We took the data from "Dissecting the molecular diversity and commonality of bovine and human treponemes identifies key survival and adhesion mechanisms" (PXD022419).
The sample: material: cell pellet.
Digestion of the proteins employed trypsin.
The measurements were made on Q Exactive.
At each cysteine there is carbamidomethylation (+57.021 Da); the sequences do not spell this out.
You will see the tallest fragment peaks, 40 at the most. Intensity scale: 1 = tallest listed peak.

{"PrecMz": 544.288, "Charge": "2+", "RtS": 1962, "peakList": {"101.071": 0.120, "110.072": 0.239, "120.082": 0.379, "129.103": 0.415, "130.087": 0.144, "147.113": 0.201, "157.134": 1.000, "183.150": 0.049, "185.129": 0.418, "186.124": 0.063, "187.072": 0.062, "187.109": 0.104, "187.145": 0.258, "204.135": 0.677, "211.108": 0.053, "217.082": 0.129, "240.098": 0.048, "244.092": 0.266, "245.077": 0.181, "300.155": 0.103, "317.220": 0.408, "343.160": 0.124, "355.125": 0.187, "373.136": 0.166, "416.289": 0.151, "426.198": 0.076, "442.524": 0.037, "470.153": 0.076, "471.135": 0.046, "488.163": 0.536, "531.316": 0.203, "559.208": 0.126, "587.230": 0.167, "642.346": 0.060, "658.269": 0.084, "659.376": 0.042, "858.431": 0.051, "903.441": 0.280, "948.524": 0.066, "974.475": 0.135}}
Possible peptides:
1. LADEQDVIGK: 0.99
Mods: none; Intensity explained: 78%; Bonds covered: 9 of 9; Neutral mass: 1086.561 Da
Fragment ions: 101.071 (immonium Q) | 129.103 (y1-H2O) | 130.087 (y1-NH3) | 147.113 (y1) | 157.134 (a2) | 185.129 (b2) | 186.124 (y2-H2O) | 187.072 (int AD) | 187.109 (y2-NH3) | 204.135 (y2) | 217.082 (int DE-CO) | 244.092 (int QD) | 245.077 (int DE) | 300.155 (b3) | 317.220 (y3) | 343.160 (int QDV) | 355.125 (int DEQ-H2O) | 373.136 (int DEQ) | 416.289 (y4) | 488.163 (int DEQD) | 531.316 (y5) | 642.346 (y6-NH3) | 659.376 (y6) | 903.441 (y8) | 974.475 (y9)